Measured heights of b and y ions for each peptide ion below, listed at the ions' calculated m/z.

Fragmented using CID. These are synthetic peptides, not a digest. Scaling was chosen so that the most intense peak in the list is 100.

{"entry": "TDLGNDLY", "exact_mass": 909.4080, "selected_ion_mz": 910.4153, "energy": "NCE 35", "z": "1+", "mz": [330.166,501.230,524.235,581.257,616.257,694.341,729.341], "ab": [1,5,2,17,25,51,100], "ann": ["b3","b5","y4","y5","b6","y6","b7"]}

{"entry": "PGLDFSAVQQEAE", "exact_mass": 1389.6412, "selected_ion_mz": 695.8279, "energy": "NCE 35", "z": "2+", "mz": [219.098,268.166,348.140,383.193,476.199,530.261,604.257,617.293,688.330,703.326,774.363,787.398,861.395,915.457,1008.463,1043.516,1123.490,1172.558,1243.595], "ab": [4,1,2,9,16,23,79,13,2,8,12,100,21,29,5,11,2,16,13], "ann": ["y2","b3","y3","b4","y4","b5","y5","b6","b7","y6","y7","b8","y8","b9","y9","b10","y10","b11","b12"]}

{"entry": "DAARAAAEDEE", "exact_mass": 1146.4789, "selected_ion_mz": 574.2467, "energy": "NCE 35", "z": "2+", "mz": [187.071,258.108,277.103,392.130,414.210,436.199,445.696,481.215,485.247,500.720,516.733,521.173,556.284,592.210,627.321,663.247,734.284,756.363,871.390,890.385,961.422,1000.433], "ab": [3,1,7,33,11,10,3,10,14,58,5,27,100,34,56,8,8,79,33,5,7,63], "ann": ["b2","b3","y2","y3","b4","b9^2","y8^2","y9^2","b5","b10^2","y10^2","y4","b6","y5","b7","y6","y7","b8","b9","y8","y9","b10"]}

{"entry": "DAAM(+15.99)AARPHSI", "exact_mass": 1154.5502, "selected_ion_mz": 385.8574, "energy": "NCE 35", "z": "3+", "mz": [187.071,219.134,258.108,376.214,449.732,453.246,469.219,485.250,512.735,520.769], "ab": [34,4,4,11,79,15,6,100,4,8], "ann": ["b2","y2","b3","y7^2","y8^2","y4","b9^2","y9^2","b10^2","y10^2"]}

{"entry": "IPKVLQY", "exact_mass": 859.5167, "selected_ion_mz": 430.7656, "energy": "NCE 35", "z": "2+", "mz": [182.081,211.144,310.140,339.239,340.229,374.224,423.224,438.307,522.292,551.392,650.387,679.450,747.440], "ab": [22,5,4,2,10,100,6,2,2,9,17,34,51], "ann": ["y1","b2","y2","b3","b6^2","y6^2","y3","b4","y4","b5","y5","b6","y6"]}

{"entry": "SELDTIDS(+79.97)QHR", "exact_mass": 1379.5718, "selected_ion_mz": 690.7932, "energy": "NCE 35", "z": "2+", "mz": [217.082,312.178,330.166,361.635,418.177,440.236,445.193,468.700,526.214,546.241,582.756,603.737,607.235,647.277,659.325,722.262,774.352,835.346,936.393,941.350,1051.420,1069.409,1164.505,1206.467], "ab": [36,48,32,2,4,23,44,33,58,49,100,25,80,57,76,76,26,23,80,6,33,5,4,16], "ann": ["b2","y2","b3","y5^2","y6^2","y3","b4","y7^2","y8^2","b5","y9^2","b10^2","y4","y10^2","b6","y5","b7","y6","y7","b8","y8","b9","y9","b10"]}

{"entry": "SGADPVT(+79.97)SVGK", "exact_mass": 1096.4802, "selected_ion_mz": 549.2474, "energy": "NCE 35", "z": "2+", "mz": [204.134,216.098,286.128,303.203,331.125,335.662,384.189,390.235,428.178,441.702,477.221,505.731,527.246,571.249,670.317,708.260,767.370,795.292,882.397,894.360,951.382,953.434], "ab": [6,16,2,3,57,1,20,10,6,16,18,9,16,8,9,1,100,2,31,4,3,3], "ann": ["y2","b3","y5^2","y3","b4","y6^2","y7^2","y4","b5","y8^2","y9^2","y10^2","b6","y5","y6","b7","y7","b8","y8","b9","b10","y9"]}

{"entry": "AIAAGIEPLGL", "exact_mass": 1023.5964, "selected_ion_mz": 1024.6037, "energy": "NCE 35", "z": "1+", "mz": [384.224,399.260,497.308,528.303,626.351,641.387,698.408,723.404,769.445,836.488,840.483,893.509], "ab": [3,34,11,24,100,3,10,11,46,63,35,74], "ann": ["b5","y4","b6","y5","b7","y6","y7","b8","y8","b9","y9","b10"]}

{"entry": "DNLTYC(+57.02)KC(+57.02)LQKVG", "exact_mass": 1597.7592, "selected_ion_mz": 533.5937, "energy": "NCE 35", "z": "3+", "mz": [175.108,230.077,272.676,303.203,343.161,352.692,416.739,431.261,444.209,448.203,496.754,528.218,544.345,578.286,584.760,607.272,628.810,648.789,685.352,704.376,712.837,742.373,762.371,767.303], "ab": [2,22,2,3,11,2,8,66,8,4,31,1,5,48,3,2,75,7,100,10,10,2,13,2], "ann": ["y2","b2","y5^2","y3","b3","y6^2","y7^2","y4","b4","b7^2","y8^2","b8^2","y5","y9^2","b9^2","b5","y10^2","b10^2","y11^2","y6","b11^2","y12^2","b12^2","b6"]}

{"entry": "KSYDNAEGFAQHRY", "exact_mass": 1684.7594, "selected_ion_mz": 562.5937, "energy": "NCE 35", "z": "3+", "mz": [238.124,338.182,411.206,433.188,439.717,475.241,494.225,504.238,506.722,539.757,542.241,596.778,603.300,608.267,654.292,674.337,679.305,735.823,779.339,808.347,821.405,865.369,878.427,1007.469,1012.437,1083.474], "ab": [1,10,4,1,12,15,5,3,1,6,3,12,14,2,8,17,4,25,100,5,2,7,8,2,3,2], "ann": ["y3^2","y2","y6^2","b8^2","y7^2","y3","b4","y8^2","b9^2","y9^2","b10^2","y10^2","y4","b5","y11^2","y5","b6","y12^2","y13^2","b7","y6","b8","y7","y8","b9","b10"]}

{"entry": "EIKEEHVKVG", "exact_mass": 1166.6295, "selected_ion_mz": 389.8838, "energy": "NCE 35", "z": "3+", "mz": [175.108,243.134,270.169,303.203,334.690,371.229,383.690,399.211,402.271,433.224,463.259,497.272,500.271,519.801,539.330,546.806,797.415], "ab": [4,15,6,6,15,7,34,1,8,2,100,4,10,3,2,3,2], "ann": ["y2","b2","y5^2","y3","y6^2","b3","b6^2","y7^2","y4","b7^2","y8^2","b8^2","b4","y9^2","y5","b9^2","y7"]}